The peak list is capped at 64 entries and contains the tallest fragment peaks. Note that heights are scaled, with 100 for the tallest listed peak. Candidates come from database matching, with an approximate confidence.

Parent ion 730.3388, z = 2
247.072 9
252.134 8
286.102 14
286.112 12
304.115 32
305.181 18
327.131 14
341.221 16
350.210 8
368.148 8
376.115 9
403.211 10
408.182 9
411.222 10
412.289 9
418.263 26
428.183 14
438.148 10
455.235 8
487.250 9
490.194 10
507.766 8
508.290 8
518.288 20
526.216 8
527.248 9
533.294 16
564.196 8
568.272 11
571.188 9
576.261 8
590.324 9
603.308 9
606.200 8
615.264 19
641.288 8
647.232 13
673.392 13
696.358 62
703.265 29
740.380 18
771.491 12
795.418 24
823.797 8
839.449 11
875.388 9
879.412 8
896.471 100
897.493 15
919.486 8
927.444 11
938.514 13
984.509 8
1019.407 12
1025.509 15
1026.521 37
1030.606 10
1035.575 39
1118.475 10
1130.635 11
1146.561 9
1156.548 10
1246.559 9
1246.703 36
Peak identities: 305.181 y(3); 418.263 y(4); 533.294 y(5); 696.358 y(6); 795.418 y(7); 896.471 y(8); 1025.509 y(9); 1156.548 y(10); 304.115 b(3); 564.196 b(5); 286.102 b(3)-H2O; 647.232 b(6)-H2O; 376.115 internal DME
Interpretation: STDMETVYDLGTK [0.99]
Molecular formula: C61H98N14O25S | Calculated mass: 1458.6548 Da | Mass error: +5.6 ppm | Bond coverage: 8 of 12 | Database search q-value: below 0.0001 | From protein: RuvB-like helicase 2 (rvb2, O94692) | Location: 159-171 | Species: Schizosaccharomyces pombe | Measured neutral mass: 1458.663 Da | Order not fixed by the main ion series: S1-D3, G11-K13

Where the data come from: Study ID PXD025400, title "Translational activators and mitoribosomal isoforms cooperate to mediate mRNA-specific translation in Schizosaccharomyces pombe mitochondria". Taxon: Schizosaccharomyces pombe 927. Sample details: material: mitochondria; extract: anti-cMyc immunoprecipitate. The digest was prepared with trypsin. The data come from timsTOF Pro.